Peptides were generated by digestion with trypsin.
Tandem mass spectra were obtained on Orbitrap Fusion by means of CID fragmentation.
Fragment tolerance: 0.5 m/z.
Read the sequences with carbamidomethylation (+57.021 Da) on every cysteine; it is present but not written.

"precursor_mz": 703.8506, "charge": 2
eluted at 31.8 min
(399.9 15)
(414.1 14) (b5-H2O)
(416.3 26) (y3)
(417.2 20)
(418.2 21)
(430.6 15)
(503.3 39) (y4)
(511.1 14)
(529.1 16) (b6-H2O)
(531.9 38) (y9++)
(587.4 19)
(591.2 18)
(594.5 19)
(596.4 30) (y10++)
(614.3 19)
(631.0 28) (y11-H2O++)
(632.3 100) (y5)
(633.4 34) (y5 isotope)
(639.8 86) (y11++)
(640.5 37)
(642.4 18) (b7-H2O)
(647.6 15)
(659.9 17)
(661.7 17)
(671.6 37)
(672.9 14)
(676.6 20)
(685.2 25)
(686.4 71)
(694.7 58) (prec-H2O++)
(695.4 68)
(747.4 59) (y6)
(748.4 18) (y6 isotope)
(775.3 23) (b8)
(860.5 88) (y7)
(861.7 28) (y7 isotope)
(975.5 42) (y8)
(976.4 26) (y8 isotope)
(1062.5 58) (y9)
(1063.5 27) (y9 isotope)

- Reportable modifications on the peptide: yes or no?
  No, none.

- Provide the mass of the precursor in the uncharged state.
  1405.687 Da, calculated as (m/z − 1.00728) × 2.

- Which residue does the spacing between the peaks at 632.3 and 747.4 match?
  The two peaks differ by 115.1; this matches aspartate (D), residue mass 115.0.

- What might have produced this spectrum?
  GASESDLDESLKR (secure, 99%)

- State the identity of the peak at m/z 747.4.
  Peak m/z 747.4 -> y6: the last 6 residues (DESLKR), charge 1+.

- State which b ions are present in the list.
  b8.